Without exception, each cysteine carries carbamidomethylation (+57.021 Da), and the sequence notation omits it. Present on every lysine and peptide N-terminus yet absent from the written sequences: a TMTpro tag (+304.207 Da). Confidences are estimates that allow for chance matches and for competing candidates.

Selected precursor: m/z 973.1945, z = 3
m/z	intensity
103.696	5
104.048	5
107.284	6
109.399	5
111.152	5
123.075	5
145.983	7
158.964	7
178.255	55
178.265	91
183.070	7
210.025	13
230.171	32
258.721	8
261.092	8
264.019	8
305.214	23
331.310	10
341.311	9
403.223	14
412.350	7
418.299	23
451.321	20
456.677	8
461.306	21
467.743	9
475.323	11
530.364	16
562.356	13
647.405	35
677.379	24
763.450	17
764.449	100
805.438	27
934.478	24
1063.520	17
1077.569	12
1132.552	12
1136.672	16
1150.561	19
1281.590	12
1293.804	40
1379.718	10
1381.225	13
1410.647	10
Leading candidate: LGSDGAEESMETLPKPSEK
Confidence: 99%
Modifications: only the fixed ones
Molecular formula: C107[13C]21H212N24[15N]6O43S
Monoisotopic mass: 2916.5572 Da
Error: +1.5 ppm
Intensity explained: 53%
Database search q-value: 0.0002
Residues the ladder does not order: G5-A6, T12-L13, P14-K15, P16-E18
Fragment matches:
internal-ME 261.092
tag ion 305.214
b1 418.299
y1 451.321
b2 475.323
internal-PK 530.364
b3 562.356
y6^2+ 647.405
b4 677.379
y4 764.449
b6 805.438
b7 934.478
b8 1063.520
b15^2+ 1077.569
b9-H2O 1132.552
b9 1150.561
b10 1281.590
y6 1293.804
b11 1410.647

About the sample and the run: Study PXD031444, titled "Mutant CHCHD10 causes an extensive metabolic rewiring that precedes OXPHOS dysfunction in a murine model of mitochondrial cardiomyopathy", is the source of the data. Sample species: Mus musculus. Sample conditions: material: heart. Proteolysis was carried out with trypsin. Tandem mass spectra were obtained on Orbitrap Fusion Lumos by means of HCD fragmentation.